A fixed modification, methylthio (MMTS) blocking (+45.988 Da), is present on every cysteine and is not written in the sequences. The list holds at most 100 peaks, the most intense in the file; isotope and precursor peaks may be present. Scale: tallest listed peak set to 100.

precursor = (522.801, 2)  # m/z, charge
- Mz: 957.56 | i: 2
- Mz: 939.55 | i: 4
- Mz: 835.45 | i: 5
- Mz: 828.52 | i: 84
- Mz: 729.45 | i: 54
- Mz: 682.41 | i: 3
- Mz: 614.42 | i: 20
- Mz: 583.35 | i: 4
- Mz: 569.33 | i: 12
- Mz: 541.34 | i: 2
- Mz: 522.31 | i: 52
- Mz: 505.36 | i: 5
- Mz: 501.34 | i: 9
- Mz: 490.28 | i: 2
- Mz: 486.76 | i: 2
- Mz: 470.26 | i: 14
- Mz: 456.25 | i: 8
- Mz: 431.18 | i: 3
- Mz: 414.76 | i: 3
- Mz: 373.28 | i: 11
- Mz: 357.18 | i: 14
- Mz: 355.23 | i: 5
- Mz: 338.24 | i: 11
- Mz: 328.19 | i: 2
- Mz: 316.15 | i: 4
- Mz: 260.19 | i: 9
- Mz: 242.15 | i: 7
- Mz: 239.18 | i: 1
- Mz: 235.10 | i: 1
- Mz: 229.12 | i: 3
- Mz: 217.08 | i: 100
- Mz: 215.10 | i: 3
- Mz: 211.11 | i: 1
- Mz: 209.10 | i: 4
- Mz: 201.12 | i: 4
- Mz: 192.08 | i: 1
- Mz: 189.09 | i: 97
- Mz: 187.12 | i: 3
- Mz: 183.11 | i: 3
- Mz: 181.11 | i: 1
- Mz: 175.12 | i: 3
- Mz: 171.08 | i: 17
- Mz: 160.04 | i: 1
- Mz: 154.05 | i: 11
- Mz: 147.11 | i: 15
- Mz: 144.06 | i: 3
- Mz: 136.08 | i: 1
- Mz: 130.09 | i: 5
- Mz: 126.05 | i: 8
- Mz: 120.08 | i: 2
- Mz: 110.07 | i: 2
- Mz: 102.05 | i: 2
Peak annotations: 147.11 y1 +K, 260.19 y2 +I, 373.28 y3 +L, 501.34 y4 +Q, 614.42 y5 +L, 729.45 y6 +D, 828.52 y7 +V, 414.76 y7++, 957.56 y8 +E, 217.08 b2 +SE, 316.15 b3 +V, 431.18 b4 +D, 130.09 y1-NH3, 939.55 y8-H2O, 189.09 a2, 201.12 internal EV-CO, 211.11 internal EV-H2O, 215.10 internal VD, 229.12 internal EV, 328.19 internal VDL, 355.23 internal LQL, 357.18 internal DLQ, 456.25 internal VDLQ, 470.26 internal DLQL, 102.05 imm(E)
Match: SEVDLQLIK (confidence 0.99)
Modifications: none | Formula: C46H81N11O16 | Monoisotopic mass: 1043.5863 Da | Cleavages seen: 8 of 8 | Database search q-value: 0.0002 | From protein: Annexin (HPBE_LOCUS26498, A0A183GUX9) | Neutral mass: 1043.587 Da

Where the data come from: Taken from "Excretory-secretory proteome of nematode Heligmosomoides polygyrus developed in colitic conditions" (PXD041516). The sample under study is from Heligmosomoides polygyrus bakeri. The sample: material: excretory-secretory products; time: L4 stage (6 days post infection). Protease: trypsin. Spectra from LTQ Orbitrap Elite.